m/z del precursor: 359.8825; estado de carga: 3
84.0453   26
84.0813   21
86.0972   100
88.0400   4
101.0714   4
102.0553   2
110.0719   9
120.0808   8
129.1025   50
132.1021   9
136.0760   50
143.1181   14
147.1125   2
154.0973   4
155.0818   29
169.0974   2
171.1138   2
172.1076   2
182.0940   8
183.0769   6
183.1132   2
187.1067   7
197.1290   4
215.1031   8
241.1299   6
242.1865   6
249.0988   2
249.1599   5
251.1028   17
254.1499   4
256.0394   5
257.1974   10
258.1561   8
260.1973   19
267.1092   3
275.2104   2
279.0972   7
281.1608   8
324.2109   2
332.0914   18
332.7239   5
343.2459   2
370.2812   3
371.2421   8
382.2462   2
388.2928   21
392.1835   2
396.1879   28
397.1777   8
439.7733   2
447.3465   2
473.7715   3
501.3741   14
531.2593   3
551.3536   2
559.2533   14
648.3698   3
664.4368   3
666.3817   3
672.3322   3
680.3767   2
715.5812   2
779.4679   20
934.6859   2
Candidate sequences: {"QAVDYIKKL": 0.99}
Modified residues: none; Intensity explained: 69%; Bond coverage: 7 of 8; Protein match: NADPH--cytochrome P450 reductase (POR, P16435); Measured neutral mass: 1076.626 Da; Order not fixed by the main ion series: Q1-A2
Marked peaks:
- 84.0453: immonium Q-17
- 84.0813: immonium K-17
- 86.0972: immonium L/I
- 88.0400: immonium D
- 101.0714: a1
- 132.1021: y1
- 136.0760: immonium Y
- 143.1181: int(AV-28)
- 171.1138: int(AV)
- 172.1076: a2
- 182.0940: b2-18
- 183.0769: b2-17
- 187.1067: int(VD-28)
- 215.1031: int(VD)
- 242.1865: y2-18
- 251.1028: int(DY-28)
- 257.1974: int(KK)
- 260.1973: y2
- 279.0972: int(DY)
- 281.1608: b3-18
- 324.2109: y5-17(2+)
- 332.7239: y5(2+)
- 370.2812: y3-18
- 388.2928: y3
- 392.1835: int(DYI)
- 396.1879: b4-18
- 439.7733: y7(2+)
- 473.7715: b8(2+)
- 501.3741: y4
- 559.2533: b5-18
- 664.4368: y5
- 672.3322: b6-18
- 779.4679: y6

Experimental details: organism=Homo sapiens. Tissue or cell lysis in CHAPS buffer, MHC I immunoprecipitation with W6/32 antibody beads, acid elution, C18 stage-tip peptide isolation; nanoLC-MS/MS on Orbitrap (Q Exactive HF / HF-X), positive mode, data-dependent acquisition. The sample: extract: MHC class I immunoprecipitated peptides. No protease digestion was performed before the peptides were measured.